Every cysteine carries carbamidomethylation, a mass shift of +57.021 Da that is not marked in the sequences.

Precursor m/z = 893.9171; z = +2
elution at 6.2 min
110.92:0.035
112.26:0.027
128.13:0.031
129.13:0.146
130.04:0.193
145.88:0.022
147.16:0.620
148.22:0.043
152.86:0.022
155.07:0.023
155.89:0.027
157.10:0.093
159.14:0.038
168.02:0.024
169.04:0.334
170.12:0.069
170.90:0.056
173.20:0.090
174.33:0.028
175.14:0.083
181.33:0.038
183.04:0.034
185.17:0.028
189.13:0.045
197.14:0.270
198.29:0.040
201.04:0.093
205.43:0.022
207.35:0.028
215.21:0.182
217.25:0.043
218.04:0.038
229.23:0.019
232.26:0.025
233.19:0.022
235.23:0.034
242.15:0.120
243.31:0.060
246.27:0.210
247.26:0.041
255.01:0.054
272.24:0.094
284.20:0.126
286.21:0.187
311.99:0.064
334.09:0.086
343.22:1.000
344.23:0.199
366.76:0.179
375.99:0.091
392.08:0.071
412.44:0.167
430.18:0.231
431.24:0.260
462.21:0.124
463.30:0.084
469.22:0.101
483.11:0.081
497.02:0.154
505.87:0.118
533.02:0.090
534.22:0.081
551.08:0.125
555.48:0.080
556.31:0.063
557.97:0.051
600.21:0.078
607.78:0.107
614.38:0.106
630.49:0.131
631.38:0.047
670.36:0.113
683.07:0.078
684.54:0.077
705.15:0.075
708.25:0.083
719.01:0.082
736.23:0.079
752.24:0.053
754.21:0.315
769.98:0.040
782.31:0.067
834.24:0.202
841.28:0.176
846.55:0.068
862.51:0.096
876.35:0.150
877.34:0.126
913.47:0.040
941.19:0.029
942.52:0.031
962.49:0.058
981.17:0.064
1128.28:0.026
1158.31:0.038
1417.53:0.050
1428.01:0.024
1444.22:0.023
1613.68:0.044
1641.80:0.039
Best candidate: RDYTGCSTSESLSPVK (fairly confident)
Molecular formula: C73H119N21O29S; Error: -0.4 ppm; Explained intensity: 29%; Cleavages seen: 7 of 15; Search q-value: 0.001; Precursor neutral mass: 1785.820 Da; Residues whose order the peaks leave open: R1-D2, Y3-T8, S9-E10, S11-L12
Interpreted peaks: 147.16 = y1 | 246.27 = y2 | 343.22 = y3 | 430.18 = y4 | 630.49 = y6 | 846.55 = y8 | 272.24 = b2 | 130.04 = y1-NH3 | 229.23 = y2-NH3 | 1613.68 = y15-NH3 | 255.01 = b2-NH3 | 736.23 = b6-NH3 | 913.47 = a8 | 129.13 = a1 or y1-H2O | 631.38 = y6 isotope

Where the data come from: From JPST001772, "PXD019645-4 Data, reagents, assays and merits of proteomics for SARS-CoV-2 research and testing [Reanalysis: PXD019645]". The enzyme used for digestion was trypsin. Instrument for these spectra: Orbitrap Fusion Lumos. Fragment m/z values are accurate only to about 0.5.